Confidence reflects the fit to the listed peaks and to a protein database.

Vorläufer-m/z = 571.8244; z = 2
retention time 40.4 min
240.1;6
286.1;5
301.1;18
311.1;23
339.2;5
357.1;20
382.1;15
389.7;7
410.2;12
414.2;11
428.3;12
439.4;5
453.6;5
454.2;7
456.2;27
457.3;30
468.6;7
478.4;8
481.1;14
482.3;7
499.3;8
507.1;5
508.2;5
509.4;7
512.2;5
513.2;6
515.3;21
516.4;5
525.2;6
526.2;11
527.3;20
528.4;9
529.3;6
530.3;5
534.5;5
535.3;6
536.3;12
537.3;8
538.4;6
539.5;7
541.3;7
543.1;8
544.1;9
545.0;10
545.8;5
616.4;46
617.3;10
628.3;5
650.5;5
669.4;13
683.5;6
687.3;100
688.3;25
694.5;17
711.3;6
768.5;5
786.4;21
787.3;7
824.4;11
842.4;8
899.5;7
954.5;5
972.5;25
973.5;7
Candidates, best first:
1. AVS(fo)AVATTLGPK - 85%
Molecular formula: C50H87N13O17 | Calculated monoisotopic mass: 1141.6343 Da | Error: -0.0 ppm | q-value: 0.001 | Order not fixed by the main ion series: P11-K12
Peaks accounted for:
  687.3 y7
  616.4 y6
  456.2 b5
  688.3 y7 13C
  972.5 y10
  515.3 y5
  786.4 y8
  527.3 b6
  357.1 b4
  301.1 y3
  669.4 y7-H2O
  428.3 a5
  536.3 y11 2+
  824.4 b9-H2O
  414.2 y4
  617.3 y6 13C
  528.4 b6 13C
  842.4 b9
  499.3 a6
  899.5 b10
  973.5 y10 13C
  787.3 y8 13C
  711.3 b8-H2O
  516.4 y5 13C
  628.3 b7
  286.1 b3
  954.5 y10-H2O
  339.2 b4-H2O
  768.5 y8-H2O

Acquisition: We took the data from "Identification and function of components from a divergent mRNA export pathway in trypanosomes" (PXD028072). Material from Trypanosoma cruzi Dm28c was analysed. Conditions of this sample: strain: Dm28c; genotype: wild type. Protein cleavage by trypsin. MS used: LTQ Orbitrap XL ETD. Fragment tolerance: 0.5 m/z.